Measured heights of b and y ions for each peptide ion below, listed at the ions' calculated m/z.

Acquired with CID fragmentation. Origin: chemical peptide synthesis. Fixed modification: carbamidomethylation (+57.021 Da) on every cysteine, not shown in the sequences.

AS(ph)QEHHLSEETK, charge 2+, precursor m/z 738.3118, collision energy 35
248.1605 1000 [y2], 367.1013 30 [b3], 377.2031 440 [y3], 385.6345 30 [b6(2+)], 422.2140 20 [y7(2+)], 490.7434 100 [y8(2+)]
496.1439 50 [b4], 506.2457 250 [y4], 555.2647 80 [y9(2+)], 593.2777 890 [y5], 614.7352 70 [b10(2+)], 619.2940 850 [y10(2+)]
633.2028 260 [b5], 702.7932 160 [y11(2+)], 706.3618 960 [y6], 770.2617 40 [b6], 843.4207 820 [y7], 883.3458 300 [b7]
970.3778 70 [b8], 980.4796 590 [y8], 1099.4204 270 [b9], 1109.5222 130 [y9], 1228.4630 280 [b10]

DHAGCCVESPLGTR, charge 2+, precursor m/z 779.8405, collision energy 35
253.0931 264 [b2], 276.1666 38 [y2], 324.1302 208 [b3], 333.1881 76 [y3], 381.1517 57 [b4], 400.6443 76 [b7(2+)]
429.7376 38 [y8(2+)], 541.1824 132 [b5], 543.3250 453 [y5], 589.7682 38 [y10(2+)], 613.7501 94 [b11(2+)], 618.2790 57 [y11(2+)]
630.3569 623 [y6], 642.2608 170 [b12(2+)], 653.7975 302 [y12(2+)], 692.7847 57 [b13(2+)], 701.2130 189 [b6], 722.3270 1000 [y13(2+)]
759.3995 453 [y7], 800.2814 208 [b7], 858.4680 189 [y8], 929.3240 434 [b8], 1016.3560 170 [b9], 1018.4986 340 [y9]
1178.5293 170 [y10], 1226.4929 132 [b11], 1235.5507 717 [y11], 1283.5143 94 [b12], 1306.5879 736 [y12], 1384.5620 113 [b13]

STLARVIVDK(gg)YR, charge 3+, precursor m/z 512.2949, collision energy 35
189.0870 50 [b2], 290.6637 20 [y3(2+)], 314.6925 10 [b6(2+)], 338.1823 60 [y2], 348.1772 70 [y4(2+)], 371.2345 50 [b7(2+)]
397.7114 100 [y5(2+)], 420.7687 30 [b8(2+)], 454.2534 20 [y6(2+)], 478.2822 10 [b9(2+)], 503.7876 20 [y7(2+)], 529.3093 20 [b5]
580.3202 40 [y3], 581.8382 60 [y8(2+)], 599.3511 40 [b10(2+)], 617.3568 470 [y9(2+)], 628.3777 90 [b6], 673.8988 1000 [y10(2+)]
680.8828 20 [b11(2+)], 695.3471 130 [y4], 724.4226 20 [y11(2+)], 741.4617 80 [b7], 794.4155 140 [y5], 840.5302 30 [b8]

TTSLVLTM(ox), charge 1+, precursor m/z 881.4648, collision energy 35
267.1009 162 [y2], 380.1850 1000 [y3], 403.2187 103 [b4], 479.2534 412 [y4], 502.2871 559 [b5], 592.3375 147 [y5]
615.3712 926 [b6], 679.3695 294 [y6], 716.4189 647 [b7]

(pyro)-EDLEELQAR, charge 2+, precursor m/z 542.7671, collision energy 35
175.1190 120 [y1], 227.0663 20 [b2], 244.1530 30 [y4(2+)], 246.1561 490 [y2], 308.6743 150 [y5(2+)], 340.1503 240 [b3]
373.1956 120 [y6(2+)], 374.2146 1000 [y3], 429.7376 120 [y7(2+)], 469.1929 460 [b4], 487.2987 770 [y4], 598.2355 690 [b5]
616.3413 700 [y5], 711.3196 800 [b6], 745.3839 160 [y6], 839.3781 220 [b7], 858.4680 10 [y7], 910.4153 200 [b8]

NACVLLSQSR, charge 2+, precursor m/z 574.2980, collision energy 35
175.1190 20 [y1], 186.0873 60 [b2], 262.1510 250 [y2], 346.1180 250 [b3], 390.2096 380 [y3], 445.1864 340 [b4]
477.2416 1000 [y4], 481.7580 360 [y8(2+)], 517.2766 60 [y9(2+)], 558.2704 380 [b5], 590.3256 640 [y5], 671.3545 560 [b6]
703.4097 870 [y6], 758.3865 190 [b7], 802.4781 410 [y7], 886.4451 230 [b8], 962.5088 330 [y8], 973.4772 90 [b9]

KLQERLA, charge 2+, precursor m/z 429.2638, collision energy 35
203.1390 20 [y2], 242.1863 90 [b2], 308.6743 20 [y5(2+)], 328.1979 70 [b5(2+)], 359.2401 120 [y3], 365.2163 50 [y6(2+)]
370.2449 130 [b3], 384.7400 150 [b6(2+)], 488.2827 220 [y4], 499.2875 30 [b4], 616.3413 1000 [y5], 655.3886 30 [b5]
729.4254 940 [y6]

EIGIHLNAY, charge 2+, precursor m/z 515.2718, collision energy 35
182.0812 1000 [y1], 243.1339 127 [b2], 253.1183 545 [y2], 367.1612 291 [y3], 394.2085 127 [y7(2+)], 413.2395 36 [b4]
424.7349 255 [b8(2+)], 450.7505 55 [y8(2+)], 480.2453 91 [y4], 550.2984 36 [b5], 617.3042 127 [y5], 663.3824 36 [b6]
777.4254 109 [b7], 787.4097 563 [y7], 848.4625 473 [b8]